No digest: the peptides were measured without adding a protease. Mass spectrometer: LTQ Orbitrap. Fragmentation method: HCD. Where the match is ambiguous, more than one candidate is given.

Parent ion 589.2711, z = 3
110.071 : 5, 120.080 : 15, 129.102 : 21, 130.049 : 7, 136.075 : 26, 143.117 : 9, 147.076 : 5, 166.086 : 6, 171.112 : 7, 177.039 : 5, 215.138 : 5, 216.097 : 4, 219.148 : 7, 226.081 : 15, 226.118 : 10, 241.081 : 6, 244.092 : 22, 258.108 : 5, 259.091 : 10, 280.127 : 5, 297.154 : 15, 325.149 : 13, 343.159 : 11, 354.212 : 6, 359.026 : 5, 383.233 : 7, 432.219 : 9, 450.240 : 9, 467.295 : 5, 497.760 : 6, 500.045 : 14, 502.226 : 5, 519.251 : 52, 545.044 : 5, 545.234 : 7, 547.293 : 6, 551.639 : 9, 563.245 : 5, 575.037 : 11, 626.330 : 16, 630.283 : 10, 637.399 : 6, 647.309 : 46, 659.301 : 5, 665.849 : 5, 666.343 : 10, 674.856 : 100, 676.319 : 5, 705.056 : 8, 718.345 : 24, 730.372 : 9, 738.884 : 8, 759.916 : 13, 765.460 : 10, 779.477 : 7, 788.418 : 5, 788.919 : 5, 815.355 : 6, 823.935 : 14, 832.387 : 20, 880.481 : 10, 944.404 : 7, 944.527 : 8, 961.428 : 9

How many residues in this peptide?
15 residues.

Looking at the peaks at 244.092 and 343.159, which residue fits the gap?
Subtraction gives 99.067, which matches the residue mass of valine (V) (99.068).

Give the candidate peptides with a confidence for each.
- ENVYGLEENAQSRQE (0.99)

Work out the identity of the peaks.
130.049 y1-H2O | 136.075 imm. Y | 143.117 int GL-CO | 171.112 int GL | 216.097 a2 | 226.081 b2-H2O | 244.092 b2 | 258.108 y2-H2O | 259.091 y2-NH3 | 325.149 b3-H2O | 343.159 b3 | 432.219 y3 | 502.226 y4-NH3 | 519.251 y4 | 545.234 b5-H2O | 563.245 b5 | 630.283 y5-NH3 | 647.309 y5 | 659.301 b6-NH3 | 718.345 y6 | 815.355 y7-NH3 | 832.387 y7 | 944.404 y8-NH3 | 961.428 y8

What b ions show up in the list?
b2, b3 and b5.